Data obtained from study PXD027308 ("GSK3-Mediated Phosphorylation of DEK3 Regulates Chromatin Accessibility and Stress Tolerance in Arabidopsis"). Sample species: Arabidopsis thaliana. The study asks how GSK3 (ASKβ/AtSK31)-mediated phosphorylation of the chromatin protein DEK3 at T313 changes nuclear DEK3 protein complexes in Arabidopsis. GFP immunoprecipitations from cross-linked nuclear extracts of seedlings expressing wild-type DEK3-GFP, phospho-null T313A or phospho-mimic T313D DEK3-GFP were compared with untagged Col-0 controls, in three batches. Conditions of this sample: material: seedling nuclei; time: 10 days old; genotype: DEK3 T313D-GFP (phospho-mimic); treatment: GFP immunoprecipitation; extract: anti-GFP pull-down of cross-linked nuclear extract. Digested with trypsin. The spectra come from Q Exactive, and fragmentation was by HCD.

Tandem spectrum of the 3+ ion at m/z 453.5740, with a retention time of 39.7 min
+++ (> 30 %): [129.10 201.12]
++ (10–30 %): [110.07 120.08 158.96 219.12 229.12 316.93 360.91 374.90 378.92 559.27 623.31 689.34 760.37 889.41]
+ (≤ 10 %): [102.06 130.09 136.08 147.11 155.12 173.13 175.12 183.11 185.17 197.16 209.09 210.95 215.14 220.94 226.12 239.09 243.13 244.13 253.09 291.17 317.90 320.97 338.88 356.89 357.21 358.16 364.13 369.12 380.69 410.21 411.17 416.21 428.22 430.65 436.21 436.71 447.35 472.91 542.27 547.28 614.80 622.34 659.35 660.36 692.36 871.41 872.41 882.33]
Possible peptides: {"IKDIEAFNHGSK": 0.99}
Formula: C60H95N17O19; Matched intensity: 45%; Bond coverage: 10 of 11; Measured neutral mass: 1357.700 Da; Termini: one end was not made by the enzyme; Order not fixed by the main ion series: G10-S11
Ions assigned: 129.10 is y1-18; 120.08 is imm F; 889.41 is y8; 110.07 is imm H; 760.37 is y7; 623.31 is y11(2+); 559.27 is y10(2+); 689.34 is y6; 542.27 is y5; 102.06 is imm E; 436.21 is y8-18(2+); 147.11 is y1; 291.17 is y3; 428.22 is y4; 130.09 is y1-17; 358.16 is internal-DIE; 380.69 is y7(2+); 614.80 is y11-17(2+); 357.21 is b3; 871.41 is y8-18